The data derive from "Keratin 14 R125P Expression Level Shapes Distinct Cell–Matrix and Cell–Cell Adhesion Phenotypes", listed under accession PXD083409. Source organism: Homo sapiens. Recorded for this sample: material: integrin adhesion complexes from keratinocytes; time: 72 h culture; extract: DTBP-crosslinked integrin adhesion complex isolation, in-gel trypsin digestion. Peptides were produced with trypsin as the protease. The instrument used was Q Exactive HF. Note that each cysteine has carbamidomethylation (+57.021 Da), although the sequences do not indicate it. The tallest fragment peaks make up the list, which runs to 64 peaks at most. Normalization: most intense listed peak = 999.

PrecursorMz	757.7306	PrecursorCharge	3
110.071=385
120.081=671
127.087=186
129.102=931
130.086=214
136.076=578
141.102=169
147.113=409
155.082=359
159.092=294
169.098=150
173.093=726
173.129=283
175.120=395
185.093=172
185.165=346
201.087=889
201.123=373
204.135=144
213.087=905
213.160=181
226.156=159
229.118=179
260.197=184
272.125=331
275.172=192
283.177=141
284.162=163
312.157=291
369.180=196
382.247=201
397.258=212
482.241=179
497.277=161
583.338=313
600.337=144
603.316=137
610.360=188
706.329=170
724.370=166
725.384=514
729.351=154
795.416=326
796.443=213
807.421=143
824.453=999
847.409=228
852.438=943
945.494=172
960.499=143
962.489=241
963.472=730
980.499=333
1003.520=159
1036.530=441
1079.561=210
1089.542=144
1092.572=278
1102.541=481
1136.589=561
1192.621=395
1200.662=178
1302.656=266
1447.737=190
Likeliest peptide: PKVDIDVPDVNVQGPDWHLK (0.90)
PTMs: none
Molecular formula: C103H159N27O31
Theoretical neutral mass: 2270.1695 Da
Protein: Neuroblast differentiation-associated protein AHNAK (AHNAK, Q09666)
Protein positions: 2874-2893
Organism: Homo sapiens
Peaks accounted for: 147.113 [y1], 260.197 [y2], 397.258 [y3], 583.338 [y4], 795.416 [y6], 852.438 [y7], 980.499 [y8], 1079.561 [y9], 725.384 [y19+++], 226.156 [b2], 1192.621 [b11], 129.102 [y1-H2O], 130.086 [y1-NH3], 963.472 [y8-NH3], 482.241 [y8-NH3++], 962.489 [b9-NH3], 312.157 [DVP internal], 110.071 [imm. H], 159.092 [imm. W]